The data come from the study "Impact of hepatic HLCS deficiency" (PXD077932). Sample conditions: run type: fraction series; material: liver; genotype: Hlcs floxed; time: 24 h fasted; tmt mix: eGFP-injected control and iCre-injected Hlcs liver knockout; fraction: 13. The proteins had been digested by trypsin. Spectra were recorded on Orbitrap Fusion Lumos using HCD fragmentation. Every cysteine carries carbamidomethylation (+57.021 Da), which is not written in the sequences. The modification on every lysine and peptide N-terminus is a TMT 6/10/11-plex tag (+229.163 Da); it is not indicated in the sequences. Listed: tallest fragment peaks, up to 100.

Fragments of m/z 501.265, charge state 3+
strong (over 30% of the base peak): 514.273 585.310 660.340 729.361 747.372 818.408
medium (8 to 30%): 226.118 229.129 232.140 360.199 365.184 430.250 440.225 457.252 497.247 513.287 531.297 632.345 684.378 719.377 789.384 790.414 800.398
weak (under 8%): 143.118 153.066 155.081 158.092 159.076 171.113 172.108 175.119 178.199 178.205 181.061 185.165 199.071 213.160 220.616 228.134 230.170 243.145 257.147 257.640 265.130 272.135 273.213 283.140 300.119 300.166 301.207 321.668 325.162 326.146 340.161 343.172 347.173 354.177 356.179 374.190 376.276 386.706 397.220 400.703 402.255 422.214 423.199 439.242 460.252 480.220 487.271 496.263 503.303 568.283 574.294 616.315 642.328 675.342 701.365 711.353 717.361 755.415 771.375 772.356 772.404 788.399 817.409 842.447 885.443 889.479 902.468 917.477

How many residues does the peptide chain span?
13 residues in total.

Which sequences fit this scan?
* AETESAVAGPQGR (99%)

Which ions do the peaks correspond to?
143.118: internal-AV-CO | 155.081: internal-GP | 158.092: y1-NH3 | 159.076: internal-SA | 171.113: internal-AV | 175.119: y1 | 220.616: y4-NH3^2+ | 226.118: internal-PQ | 228.134: internal-VAG | 229.129: y4^2+ | 230.170: intact tag | 232.140: y2 | 257.640: y5^2+ | 273.213: a1 | 283.140: internal-GPQ | 301.207: b1 | 340.161: internal-GPQG | 343.172: y3-NH3 | 354.177: internal-AGPQ | 360.199: y3 | 402.255: a2 | 430.250: b2 | 439.242: y4-H2O | 440.225: y4-NH3 | 457.252: y4 | 497.247: y5-NH3 | 503.303: a3 | 513.287: b3-H2O | 514.273: y5 | 531.297: b3 | 568.283: y6-NH3 | 585.310: y6 | 632.345: a4 | 642.328: b4-H2O | 660.340: b4 | 684.378: y7 | 719.377: a5 | 729.361: b5-H2O | 747.372: b5 | 755.415: y8 | 790.414: a6 | 800.398: b6-H2O | 818.408: b6 | 842.447: y9 | 889.479: a7 | 917.477: b7